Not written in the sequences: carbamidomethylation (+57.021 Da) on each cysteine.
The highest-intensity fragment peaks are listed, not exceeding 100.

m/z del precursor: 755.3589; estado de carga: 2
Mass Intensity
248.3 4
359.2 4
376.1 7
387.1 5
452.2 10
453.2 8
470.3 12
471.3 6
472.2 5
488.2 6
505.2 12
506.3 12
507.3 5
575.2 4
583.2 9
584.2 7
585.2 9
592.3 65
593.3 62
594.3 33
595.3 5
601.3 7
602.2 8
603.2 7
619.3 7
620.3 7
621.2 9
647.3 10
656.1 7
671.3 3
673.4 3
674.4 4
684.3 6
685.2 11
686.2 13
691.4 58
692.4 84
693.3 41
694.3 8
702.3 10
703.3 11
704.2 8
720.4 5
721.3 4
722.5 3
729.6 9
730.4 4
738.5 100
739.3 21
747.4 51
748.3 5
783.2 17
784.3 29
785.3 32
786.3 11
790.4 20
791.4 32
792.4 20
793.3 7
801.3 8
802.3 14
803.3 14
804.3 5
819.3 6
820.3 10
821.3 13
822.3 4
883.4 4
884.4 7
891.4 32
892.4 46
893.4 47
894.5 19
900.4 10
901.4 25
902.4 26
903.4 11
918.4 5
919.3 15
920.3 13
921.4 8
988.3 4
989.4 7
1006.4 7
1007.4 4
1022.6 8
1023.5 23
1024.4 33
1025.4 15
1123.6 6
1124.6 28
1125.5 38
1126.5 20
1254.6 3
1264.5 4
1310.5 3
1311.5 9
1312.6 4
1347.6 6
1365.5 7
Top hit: EAGETMTVVSEQTK (confidence 0.99)
Modifications: none
Chemical formula: C61H104N16O26S
Precursor mass error: +0.3 ppm
Measured neutral mass: 1508.703 Da
Residues whose order the peaks leave open: E1-E4, T13-K14
Ion assignments: 592.3 -> y5, 691.4 -> y6, 891.4 -> y8, 790.4 -> y7, 505.2 -> y4, 470.3 -> b5-H2O, 900.4 -> b9-H2O, 702.3 -> b7-H2O, 1022.6 -> y9, 801.3 -> b8-H2O, 601.3 -> b6-H2O, 376.1 -> y3, 619.3 -> b6, 819.3 -> b8, 1123.6 -> y10, 918.4 -> b9, 387.1 -> b4, 720.4 -> b7, 575.2 -> y5-NH3, 674.4 -> y6-NH3, 248.3 -> y2, 673.4 -> y6-H2O

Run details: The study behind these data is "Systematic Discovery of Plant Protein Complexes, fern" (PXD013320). Species sampled: Ceratopteris richardii. Experimental condition: run type: fraction series; material: frond extract; extract: native extract, size exclusion chromatography. The peptides come from proteins digested with trypsin. The instrument was Orbitrap Fusion. Low-resolution MS/MS; allow 0.5 m/z on fragment masses.